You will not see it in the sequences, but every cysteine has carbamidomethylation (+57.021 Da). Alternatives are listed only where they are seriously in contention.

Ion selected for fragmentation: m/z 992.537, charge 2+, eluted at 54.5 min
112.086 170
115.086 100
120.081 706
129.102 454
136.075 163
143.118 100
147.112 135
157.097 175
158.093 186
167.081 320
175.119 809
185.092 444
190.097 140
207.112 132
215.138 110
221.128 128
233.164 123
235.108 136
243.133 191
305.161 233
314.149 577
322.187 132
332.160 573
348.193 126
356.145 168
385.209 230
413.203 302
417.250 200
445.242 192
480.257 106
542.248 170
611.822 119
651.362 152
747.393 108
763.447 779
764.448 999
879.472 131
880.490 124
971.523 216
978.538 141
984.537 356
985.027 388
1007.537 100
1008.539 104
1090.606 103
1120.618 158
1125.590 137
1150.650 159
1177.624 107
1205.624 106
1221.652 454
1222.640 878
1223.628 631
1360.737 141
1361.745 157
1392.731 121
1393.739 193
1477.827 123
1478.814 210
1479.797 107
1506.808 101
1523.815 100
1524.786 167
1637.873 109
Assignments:
175.119  y1 +R
322.187  y2 +F
480.257  y4 +GT
763.447  y7 +LGI
185.092  b2 +PS
332.160  b3 +F
445.242  b4 +L
978.538  b8
158.093  y1-NH3
305.161  y2-NH3
167.081  b2-H2O
314.149  b3-H2O
157.097  a2
417.250  a4
348.193  internal-SFL
112.086  R-NH3 immonium
120.081  F immonium
136.075  Y immonium
Sequences that fit:
- PSFLYRTIQDLGIGTFR 0.99
Explained intensity: 38%
Cleavages seen: 8 of 16
Observed mass: 1983.059 Da

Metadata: Sample details: run type: standard. Fragmentation type: HCD. Material: synthetic peptides.